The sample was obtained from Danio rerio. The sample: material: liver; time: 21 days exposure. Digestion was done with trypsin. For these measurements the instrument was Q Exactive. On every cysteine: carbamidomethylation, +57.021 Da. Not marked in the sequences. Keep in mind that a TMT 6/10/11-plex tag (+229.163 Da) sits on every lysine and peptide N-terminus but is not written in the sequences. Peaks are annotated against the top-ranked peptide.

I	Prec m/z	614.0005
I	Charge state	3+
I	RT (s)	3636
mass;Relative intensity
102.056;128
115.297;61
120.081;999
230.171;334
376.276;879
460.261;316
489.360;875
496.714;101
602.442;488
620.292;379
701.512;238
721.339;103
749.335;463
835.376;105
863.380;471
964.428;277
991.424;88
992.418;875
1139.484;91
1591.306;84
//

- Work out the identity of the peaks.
  376.276 -> y1, 489.360 -> y2, 602.442 -> y3, 701.512 -> y4, 460.261 -> b2, 620.292 -> b3, 749.335 -> b4, 863.380 -> b5, 992.418 -> b6, 1139.484 -> b7, 721.339 -> a4, 835.376 -> a5, 964.428 -> a6, 102.056 -> E immonium, 120.081 -> F immonium, 230.171 -> whole tag

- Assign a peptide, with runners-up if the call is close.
  TECENEFVLIK
Est. probability: 99%
Alternatives: none

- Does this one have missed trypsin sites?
  No site was missed.

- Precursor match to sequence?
  Error in ppm: -3.1 (calculated m/z 614.0024).

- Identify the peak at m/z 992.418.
  Peak m/z 992.418 -> b6: the first 6 residues (TECENE), charge 1+.

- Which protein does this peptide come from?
  Keratin, type II cytoskeletal 8 (krt8, Q6NWF6), residues 211 to 221.